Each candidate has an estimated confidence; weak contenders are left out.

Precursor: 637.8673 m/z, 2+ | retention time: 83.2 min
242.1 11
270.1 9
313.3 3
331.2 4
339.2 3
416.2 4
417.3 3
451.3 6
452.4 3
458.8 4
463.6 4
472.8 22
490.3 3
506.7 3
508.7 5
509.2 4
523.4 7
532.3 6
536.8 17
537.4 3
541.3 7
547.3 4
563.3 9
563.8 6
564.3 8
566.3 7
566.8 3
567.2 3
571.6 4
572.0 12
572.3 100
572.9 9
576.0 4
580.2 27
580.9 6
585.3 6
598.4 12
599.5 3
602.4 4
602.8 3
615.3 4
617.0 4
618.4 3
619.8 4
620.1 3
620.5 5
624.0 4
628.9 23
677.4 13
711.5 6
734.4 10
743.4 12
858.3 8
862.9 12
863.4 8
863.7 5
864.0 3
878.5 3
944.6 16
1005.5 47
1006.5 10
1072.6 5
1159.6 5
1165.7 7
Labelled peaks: 313.3 = y3-H2O, 331.2 = y3, 523.4 = y5-H2O, 541.3 = y5, 564.3 = b3, 598.4 = y6, 599.5 = y6 M+1, 628.9 = precursor-H2O++, 677.4 = b4, 711.5 = y7, 734.4 = b5, 944.6 = b7, 1072.6 = b8
Top candidate: (+304.21)-DGSLGPIQAL
P(correct): 99%
PTMs: a TMTpro tag on the N-terminus; Formula: C50[13C]7H96N12[15N]2O18; Calculated mass: 1273.7203 Da; Mass error: -0.2 ppm; Intensity explained: 20%; Backbone bonds with an ion: 5 of 9; Termini: one end was not made by the enzyme; Order not fixed by the main ion series: D1-S3, P6-I7, A9-L10

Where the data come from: Species: Streptomyces formicae. Sample details: material: whole-cell biomass; medium: SFM agar; time: 5 days growth. Peptides were generated by digestion with trypsin. Note that the data were acquired on Orbitrap Eclipse with CID fragmentation. The fragment scans are low resolution (about ±0.5 m/z).